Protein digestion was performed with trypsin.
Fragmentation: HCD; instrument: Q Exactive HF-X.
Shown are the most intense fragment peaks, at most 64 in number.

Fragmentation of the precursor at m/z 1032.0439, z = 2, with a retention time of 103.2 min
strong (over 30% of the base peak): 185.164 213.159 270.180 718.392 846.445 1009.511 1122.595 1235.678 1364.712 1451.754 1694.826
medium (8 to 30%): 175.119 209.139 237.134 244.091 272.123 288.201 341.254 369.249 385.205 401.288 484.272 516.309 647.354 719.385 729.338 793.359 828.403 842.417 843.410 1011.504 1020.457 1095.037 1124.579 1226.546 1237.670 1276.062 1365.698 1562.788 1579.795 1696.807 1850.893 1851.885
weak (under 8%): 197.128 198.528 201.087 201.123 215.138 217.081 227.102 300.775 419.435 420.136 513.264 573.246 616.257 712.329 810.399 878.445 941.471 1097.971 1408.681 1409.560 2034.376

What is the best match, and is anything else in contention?
VLGVDQSEILYQAMDIIR
Probability: 99%
Runners-up: none close

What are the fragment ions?
y1 at 175.119, y2 at 288.201, y3 at 401.288, y4 at 516.309, y5 at 647.354, y6 at 718.392, y7 at 846.445, y8 at 1009.511, y9 at 1122.595, y10 at 1235.678, y11 at 1364.712, y12 at 1451.754, y13 at 1579.795, y14 at 1694.826, b2 at 213.159, b3 at 270.180, b4 at 369.249, b5 at 484.272, b8 at 828.403, y13-NH3 at 1562.788, b8-H2O at 810.399, a2 at 185.164, a4 at 341.254, SE internal at 217.081, DQ internal at 244.091, GVD internal at 272.123, LGVD internal at 385.205

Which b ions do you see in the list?
b2, b3, b4, b5 and b8.

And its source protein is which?
Protein arginine N-methyltransferase 3 (PRMT3, O60678), residues 281 to 298.

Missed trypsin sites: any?
No site was missed.